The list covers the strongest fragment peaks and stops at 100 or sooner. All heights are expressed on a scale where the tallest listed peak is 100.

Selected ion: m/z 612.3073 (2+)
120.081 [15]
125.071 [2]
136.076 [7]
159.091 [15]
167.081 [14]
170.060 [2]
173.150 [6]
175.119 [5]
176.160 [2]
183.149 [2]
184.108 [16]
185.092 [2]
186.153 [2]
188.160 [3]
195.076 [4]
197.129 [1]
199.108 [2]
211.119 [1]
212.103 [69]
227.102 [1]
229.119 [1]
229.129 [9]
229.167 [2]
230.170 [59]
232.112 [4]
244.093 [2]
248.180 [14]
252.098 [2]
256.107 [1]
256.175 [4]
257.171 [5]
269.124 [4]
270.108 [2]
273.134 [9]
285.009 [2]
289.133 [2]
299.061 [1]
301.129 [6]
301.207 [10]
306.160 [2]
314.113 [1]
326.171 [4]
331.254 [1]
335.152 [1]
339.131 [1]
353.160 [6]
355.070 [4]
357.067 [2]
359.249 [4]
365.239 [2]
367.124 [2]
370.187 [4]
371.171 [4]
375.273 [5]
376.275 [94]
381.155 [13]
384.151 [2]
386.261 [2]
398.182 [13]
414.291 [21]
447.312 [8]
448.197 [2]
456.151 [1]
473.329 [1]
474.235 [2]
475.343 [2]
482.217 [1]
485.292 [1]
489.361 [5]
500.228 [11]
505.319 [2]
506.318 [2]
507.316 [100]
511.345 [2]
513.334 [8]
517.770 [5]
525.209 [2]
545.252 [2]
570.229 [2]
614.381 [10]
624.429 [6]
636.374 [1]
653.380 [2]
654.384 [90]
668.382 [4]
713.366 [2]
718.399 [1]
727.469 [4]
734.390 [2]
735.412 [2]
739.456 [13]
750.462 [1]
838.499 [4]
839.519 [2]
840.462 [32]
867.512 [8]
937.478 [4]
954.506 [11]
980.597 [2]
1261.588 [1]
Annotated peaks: {"376.275": "y1", "507.316": "y2", "654.384": "y3", "840.462": "y4", "954.506": "y5", "270.108": "b3", "384.151": "b4", "570.229": "b5", "359.249": "y1-NH3", "636.374": "y3-H2O", "937.478": "y5-NH3", "517.770": "y6-NH3++", "252.098": "b3-H2O", "367.124": "b4-NH3", "184.108": "internal PN-CO", "212.103": "internal PN", "273.134": "internal NW-CO", "301.129": "internal NW", "398.182": "internal PNW", "448.197": "internal NWF", "545.252": "internal PNWF", "120.081": "imm(F)", "159.091": "imm(W)", "230.170": "intact tag"}
Best hit: GDPNWFMK[TMT6plex]
Estimated probability: 0.98
Modifications: a TMT 6/10/11-plex tag on K8 | Chemical formula: C54[13C]4H83N12[15N]O14S | Mass error: -0.6 ppm | Share of listed intensity explained: 65% | Bonds covered: 5 of 7 | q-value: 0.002 | Taxon: Homo sapiens | Neutral mass: 1222.600 Da

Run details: Sample from Homo sapiens. Conditions of this sample: material: lung tissue; clinical group: never-smoker lung adenocarcinoma without EGFR or ALK alteration; extract: tryptic peptides, high-pH reversed-phase fraction, global proteome; fraction: 16. The peptides come from proteins digested with trypsin. Instrument: Q Exactive (fragmentation by HCD).